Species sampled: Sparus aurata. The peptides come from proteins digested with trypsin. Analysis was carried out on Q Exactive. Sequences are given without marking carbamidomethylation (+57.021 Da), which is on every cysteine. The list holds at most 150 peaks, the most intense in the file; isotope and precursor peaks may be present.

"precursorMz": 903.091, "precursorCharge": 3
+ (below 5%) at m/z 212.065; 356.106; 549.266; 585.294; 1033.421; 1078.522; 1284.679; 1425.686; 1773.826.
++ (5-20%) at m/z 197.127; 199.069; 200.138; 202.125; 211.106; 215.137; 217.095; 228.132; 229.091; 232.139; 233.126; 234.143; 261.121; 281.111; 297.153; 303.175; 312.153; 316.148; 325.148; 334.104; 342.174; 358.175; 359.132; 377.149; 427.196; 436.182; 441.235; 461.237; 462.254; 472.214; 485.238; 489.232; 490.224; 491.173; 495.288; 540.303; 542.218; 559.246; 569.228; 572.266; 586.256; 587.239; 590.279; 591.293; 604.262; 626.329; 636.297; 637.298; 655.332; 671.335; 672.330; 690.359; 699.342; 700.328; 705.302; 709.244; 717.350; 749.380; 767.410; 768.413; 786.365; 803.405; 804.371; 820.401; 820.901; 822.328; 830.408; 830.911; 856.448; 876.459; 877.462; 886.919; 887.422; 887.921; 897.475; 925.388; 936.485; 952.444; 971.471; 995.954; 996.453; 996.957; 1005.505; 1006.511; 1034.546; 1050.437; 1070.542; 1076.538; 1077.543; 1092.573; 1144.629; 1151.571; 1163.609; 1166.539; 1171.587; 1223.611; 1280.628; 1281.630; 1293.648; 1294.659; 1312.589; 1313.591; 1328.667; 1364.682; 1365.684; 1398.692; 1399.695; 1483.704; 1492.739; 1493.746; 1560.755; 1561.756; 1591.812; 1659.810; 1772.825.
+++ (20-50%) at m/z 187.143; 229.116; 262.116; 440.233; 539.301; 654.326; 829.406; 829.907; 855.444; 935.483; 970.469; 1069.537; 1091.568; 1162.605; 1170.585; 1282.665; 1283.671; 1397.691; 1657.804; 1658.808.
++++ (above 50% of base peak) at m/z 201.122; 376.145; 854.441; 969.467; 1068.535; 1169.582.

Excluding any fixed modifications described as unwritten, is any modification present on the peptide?
Modifications to report: none.

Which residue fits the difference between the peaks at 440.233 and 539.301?
The separation is 99.068, consistent with valine (V) at residue mass 99.068.

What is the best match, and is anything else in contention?
EVFNNLSMDPYDLTVDSLDVHAGR
How sure: 99%

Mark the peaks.
232.139 y2 | 303.175 y3 | 440.233 y4 | 539.301 y5 | 654.326 y6 | 767.410 y7 | 854.441 y8 | 969.467 y9 | 485.238 y9 2+ | 1068.535 y10 | 1169.582 y11 | 585.294 y11 2+ | 1282.665 y12 | 1397.691 y13 | 699.342 y13 2+ | 1560.755 y14 | 1657.804 y15 | 829.406 y15 2+ | 1772.825 y16 | 886.919 y16 2+ | 952.444 y17 2+ | 995.954 y18 2+ | 1166.539 y21 2+ | 229.116 b2 | 490.224 b4 | 604.262 b5 | 717.350 b6 | 1151.571 y11-H2O | 820.401 y15-H2O 2+ | 211.106 b2-H2O | 358.175 b3-H2O | 472.214 b4-H2O | 586.256 b5-H2O | 587.239 b5-NH3 | 700.328 b6-NH3 | 786.365 b7-H2O | 1033.421 b9-NH3 | 201.122 a2 | 187.143 int(LT-CO) | 197.127 int(LT-H2O) | 200.138 int(NL-CO) | 215.137 int(LT) | 228.132 int(NL) | 229.091 int(NN) | 233.126 int(PY-CO) | 261.121 int(PY) | 262.116 int(FN) | 316.148 int(TVD) | 334.104 int(SMD) | 342.174 int(NNL) | 376.145 int(DPY) | 489.232 int(PYDL) | 491.173 int(DPYD) | 590.279 int(PYDLT) | 202.125 a2 isotope | 377.149 int(DPY) isotope | 441.235 y4 isotope | 540.303 y5 isotope | 655.332 y6 isotope | 768.413 y7 isotope | 820.901 y15-H2O 2+ isotope | 829.907 y15 2+ isotope | 830.408 y15 2+ 2nd isotope | 830.911 y15 2+ 3rd isotope | 855.444 y8 isotope | 856.448 y8 2nd isotope | 887.422 y16 2+ isotope | 887.921 y16 2+ 2nd isotope | 970.469 y9 isotope | 971.471 y9 2nd isotope | 996.453 y18 2+ isotope | 996.957 y18 2+ 2nd isotope | 1069.537 y10 isotope | 1070.542 y10 2nd isotope | 1170.585 y11 isotope | 1171.587 y11 2nd isotope | 1283.671 y12 isotope | 1284.679 y12 2nd isotope | 1398.692 y13 isotope | 1399.695 y13 2nd isotope | 1561.756 y14 isotope | 1658.808 y15 isotope | 1659.810 y15 2nd isotope | 1773.826 y16 isotope